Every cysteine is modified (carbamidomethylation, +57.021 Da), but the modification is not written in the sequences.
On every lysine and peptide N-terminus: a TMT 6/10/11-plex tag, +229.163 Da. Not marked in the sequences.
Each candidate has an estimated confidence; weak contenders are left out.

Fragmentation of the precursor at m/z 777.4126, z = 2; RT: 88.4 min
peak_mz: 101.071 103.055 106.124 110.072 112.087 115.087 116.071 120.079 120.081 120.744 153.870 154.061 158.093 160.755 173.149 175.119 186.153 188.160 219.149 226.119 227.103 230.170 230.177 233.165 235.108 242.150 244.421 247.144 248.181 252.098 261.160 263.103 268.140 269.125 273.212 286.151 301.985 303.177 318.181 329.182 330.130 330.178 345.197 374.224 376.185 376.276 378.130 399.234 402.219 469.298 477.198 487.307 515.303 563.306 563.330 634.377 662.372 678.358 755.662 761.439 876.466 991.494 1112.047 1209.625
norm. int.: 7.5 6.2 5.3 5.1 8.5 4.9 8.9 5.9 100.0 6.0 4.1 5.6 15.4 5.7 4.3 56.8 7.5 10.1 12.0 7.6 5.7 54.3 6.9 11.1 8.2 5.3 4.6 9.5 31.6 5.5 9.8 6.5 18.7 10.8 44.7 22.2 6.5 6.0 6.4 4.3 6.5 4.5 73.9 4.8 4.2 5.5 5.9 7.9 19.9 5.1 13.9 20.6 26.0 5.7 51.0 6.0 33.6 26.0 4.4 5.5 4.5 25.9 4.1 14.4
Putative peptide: N(+0.98)GIFVDDFLQR
Estimated confidence: secure, 99%
Error: +1.2 ppm
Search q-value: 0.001
Residues the ladder does not order: F8-L9
Interpreted peaks:
Imm-Q 101.071
Imm-R-NH3 112.087
Imm-F 120.081
y1-NH3 158.093
y1 175.119
int FV-CO 219.149
whole tag 230.170
int IF-CO 233.165
int DF-CO 235.108
int LQ 242.150
int FV 247.144
int IF 261.160
int DF 263.103
y2-NH3 286.151
y2 303.177
int GIF 318.181
int VDD 330.130
b1 345.197
a2 374.224
int DFL 376.185
int DDF 378.130
y3-NH3 399.234
b2 402.219
int FVDD 477.198
a3 487.307
b3 515.303
y4 563.330
a4 634.377
b4 662.372
y5 678.358
b5 761.439
b6 876.466
b7 991.494
y10 1209.625

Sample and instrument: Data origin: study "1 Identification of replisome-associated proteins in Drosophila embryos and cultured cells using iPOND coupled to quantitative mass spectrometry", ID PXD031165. The sample was obtained from Drosophila melanogaster. Digestion protease: trypsin. Ions fragmented via HCD.